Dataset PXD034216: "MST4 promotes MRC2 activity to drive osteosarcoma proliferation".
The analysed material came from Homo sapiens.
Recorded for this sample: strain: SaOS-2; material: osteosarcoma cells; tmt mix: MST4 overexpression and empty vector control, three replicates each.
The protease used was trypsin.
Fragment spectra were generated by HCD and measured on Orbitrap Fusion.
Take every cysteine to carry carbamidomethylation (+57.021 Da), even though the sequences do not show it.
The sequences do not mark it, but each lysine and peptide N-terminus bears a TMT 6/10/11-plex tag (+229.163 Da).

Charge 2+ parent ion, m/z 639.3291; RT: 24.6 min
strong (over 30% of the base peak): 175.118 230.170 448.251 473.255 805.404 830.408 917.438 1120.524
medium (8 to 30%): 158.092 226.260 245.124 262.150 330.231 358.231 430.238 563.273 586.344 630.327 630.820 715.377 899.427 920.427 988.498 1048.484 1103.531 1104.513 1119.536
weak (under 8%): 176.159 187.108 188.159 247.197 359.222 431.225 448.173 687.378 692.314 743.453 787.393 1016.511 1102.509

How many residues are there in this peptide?
The peptide has 9 residues.

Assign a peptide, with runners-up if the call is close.
#1 QDIEDSVSR, 99%

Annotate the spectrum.
- y_1-NH3, 158.092
- y_1, 175.118
- int(SV), 187.108
- intact tag, 230.170
- y_2-NH3, 245.124
- y_2, 262.150
- a_1, 330.231
- b_1, 358.231
- y_4-H2O, 430.238
- y_4-NH3, 431.225
- y_4, 448.251
- b_2, 473.255
- y_5, 563.273
- b_3, 586.344
- precursor-H2O++, 630.327
- precursor-NH3++, 630.820
- y_6, 692.314
- b_4, 715.377
- y_7-H2O, 787.393
- y_7, 805.404
- b_5, 830.408
- b_6-H2O, 899.427
- b_6, 917.438
- y_8, 920.427
- b_7, 1016.511
- b_8, 1103.531

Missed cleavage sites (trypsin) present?
No.

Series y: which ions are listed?
y1, y2, y4, y5, y6, y7 and y8.

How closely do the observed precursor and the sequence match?
With a calculated m/z of 639.3304, the error comes to -2.0 ppm.